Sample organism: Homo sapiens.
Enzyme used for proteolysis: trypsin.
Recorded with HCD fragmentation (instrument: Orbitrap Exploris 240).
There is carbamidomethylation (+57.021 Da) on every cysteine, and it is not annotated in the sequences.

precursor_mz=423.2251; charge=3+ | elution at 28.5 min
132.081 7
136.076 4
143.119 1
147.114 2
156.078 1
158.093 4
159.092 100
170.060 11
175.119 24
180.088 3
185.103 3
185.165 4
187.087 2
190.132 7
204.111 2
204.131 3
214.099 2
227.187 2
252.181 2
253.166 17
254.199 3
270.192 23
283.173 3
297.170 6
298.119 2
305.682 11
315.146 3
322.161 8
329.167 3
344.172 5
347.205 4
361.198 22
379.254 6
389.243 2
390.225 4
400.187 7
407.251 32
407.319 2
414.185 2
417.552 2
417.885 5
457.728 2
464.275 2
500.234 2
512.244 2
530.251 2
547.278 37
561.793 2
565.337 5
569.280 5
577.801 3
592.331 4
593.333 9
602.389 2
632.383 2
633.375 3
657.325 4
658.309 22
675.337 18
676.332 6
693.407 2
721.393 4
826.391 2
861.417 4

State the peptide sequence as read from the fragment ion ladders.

With m/z 423.2251 and charge 3+, the precursor has a neutral mass of 1266.653 Da.

y series, read from the C-terminus, beginning at water plus a proton (19.018):
y1 175.119: +156.101 = R
y2 361.198: +186.079 = W
y3 547.278: +186.080 = W
y4 675.337: +128.059 = Q
y5 861.417: +186.080 = W
Delta mass, final y ion to intact peptide (MH+): 406.24 = a gap that this step does not resolve

b-ion series, N-terminus onward, starting at 1.007 (a proton):
b2 270.192: +269.185 = a mass that would fit L/I + R
b3 407.251: +137.059 = H
b4 593.333: +186.082 = W
b5 721.393: +128.060 = Q
Whole peptide (MH+, less water) minus the last b ion: 528.26 = a gap that this step does not resolve

Combined: <269.185>HWQWWR. These steps give only the mass of each gap.

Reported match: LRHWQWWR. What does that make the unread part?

269.185: LR, 269.185 by calculation
Whole peptide: calculated 1266.652 Da, measured 1266.653.

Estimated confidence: 99%
Assigned peaks: 159.092 -> Imm-W; 547.278 -> y3; 407.251 -> b3; 175.119 -> y1; 270.192 -> b2; 658.309 -> y4-NH3; 361.198 -> y2; 675.337 -> y4; 253.166 -> b2-NH3; 593.333 -> b4; 379.254 -> a3; 297.170 -> b4++; 565.337 -> a4; 344.172 -> y2-NH3; 569.280 -> y7-NH3++; 721.393 -> b5; 390.225 -> b3-NH3; 861.417 -> y5; 158.093 -> y1-NH3; 657.325 -> y4-H2O; 315.146 -> WQ internal; 204.131 -> b3++; 417.552 -> p-NH3+++; 530.251 -> y3-NH3; 389.243 -> b3-H2O; 252.181 -> b2-H2O